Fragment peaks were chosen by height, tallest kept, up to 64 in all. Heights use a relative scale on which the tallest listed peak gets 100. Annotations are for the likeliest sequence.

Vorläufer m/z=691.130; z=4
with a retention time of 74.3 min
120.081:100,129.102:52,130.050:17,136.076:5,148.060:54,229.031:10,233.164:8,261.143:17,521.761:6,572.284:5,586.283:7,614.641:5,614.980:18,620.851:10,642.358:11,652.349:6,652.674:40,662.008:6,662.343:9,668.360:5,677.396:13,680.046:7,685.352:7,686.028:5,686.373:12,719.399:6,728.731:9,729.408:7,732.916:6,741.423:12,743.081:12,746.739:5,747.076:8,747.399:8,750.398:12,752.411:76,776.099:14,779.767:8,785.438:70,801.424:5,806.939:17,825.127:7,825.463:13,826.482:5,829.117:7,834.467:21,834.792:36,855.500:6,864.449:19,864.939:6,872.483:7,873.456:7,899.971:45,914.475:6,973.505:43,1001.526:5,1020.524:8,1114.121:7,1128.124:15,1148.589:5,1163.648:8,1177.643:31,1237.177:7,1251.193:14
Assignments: F immonium (120.081), y1-H2O (130.050), y1 (148.060), y2 (261.143), b10++ (620.851), b11++ (677.396), b18+++ (728.731), b12-NH3++ (732.916), b12++ (741.423), b19+++ (752.411), b20+++ (785.438), b14++ (826.482), b21+++ (834.467), b7 (855.500), y7-NH3 (864.449), b19++ (1128.124), b20++ (1177.643), b21++ (1251.193)
Candidates: {"KIIRTNEKEQLQGLNDRFAVFIE": "very likely, 90%"}
Modified residues: none
Molecular formula: C123H201N35O37
Bond coverage: 10 of 22
Source protein: Alpha-internexin (INA, Q16352)
Protein positions: 88-110
Species: Homo sapiens
Neutral mass: 2760.491 Da

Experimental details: The sample is from Homo sapiens. Recorded for this sample: material: frontal cortex; clinical group: Alzheimer's disease. Proteolytic enzyme: Lys-N. Fragmentation by HCD; spectra measured on Orbitrap Eclipse.